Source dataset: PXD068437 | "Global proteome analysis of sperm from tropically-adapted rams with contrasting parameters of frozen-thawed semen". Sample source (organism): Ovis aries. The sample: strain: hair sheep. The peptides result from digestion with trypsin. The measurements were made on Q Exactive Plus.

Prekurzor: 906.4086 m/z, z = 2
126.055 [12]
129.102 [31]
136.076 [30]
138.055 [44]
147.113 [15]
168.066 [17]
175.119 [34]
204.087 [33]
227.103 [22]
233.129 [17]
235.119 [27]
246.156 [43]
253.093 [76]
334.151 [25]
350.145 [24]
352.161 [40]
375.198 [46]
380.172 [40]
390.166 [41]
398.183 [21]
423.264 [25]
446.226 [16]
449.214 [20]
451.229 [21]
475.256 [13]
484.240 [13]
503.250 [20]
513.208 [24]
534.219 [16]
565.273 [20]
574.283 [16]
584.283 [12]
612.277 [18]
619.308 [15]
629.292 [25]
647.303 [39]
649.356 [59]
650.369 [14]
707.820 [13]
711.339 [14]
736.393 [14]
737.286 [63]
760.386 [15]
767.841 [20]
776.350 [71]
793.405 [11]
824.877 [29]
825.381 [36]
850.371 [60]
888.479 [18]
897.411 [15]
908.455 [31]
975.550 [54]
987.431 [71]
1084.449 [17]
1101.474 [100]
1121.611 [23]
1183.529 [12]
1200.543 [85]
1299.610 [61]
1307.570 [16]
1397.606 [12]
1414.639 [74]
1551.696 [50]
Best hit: YPHDVVNHLSC[Carbamidomethyl]DEAR
P(correct): 0.99
Modifications: carbamidomethylation on C11 | Chemical formula: C76H114N24O26S | Error: -1.7 ppm | Cleavages seen: 12 of 14 | Order not shown by the fragments: S10-D12
Peaks accounted for: y9+ = 1101.474, y10+ = 1200.543, int. HD = 253.093, y12+ = 1414.639, y8+ = 987.431, y13++ = 776.350, y6+ = 737.286, y11+ = 1299.610, y7+ = 850.371, y13+ = 1551.696, y3+ = 375.198, y2+ = 246.156, b3-H2O+ = 380.172, int. HDV = 352.161, b7+ = 825.381, y1+ = 175.119, immonium Y = 136.076, y14++ = 824.877, int. PH = 235.119, b4+ = 513.208, int. PHD = 350.145, b3+ = 398.183, int. HDVV = 451.229, int. PHDV = 449.214, y13-NH3++ = 767.841, b5+ = 612.277, y9-NH3+ = 1084.449, a2+ = 233.129, precursor-H2O++ = 897.411, b6+ = 711.339, y12++ = 707.820, a5+ = 584.283, y12-NH3+ = 1397.606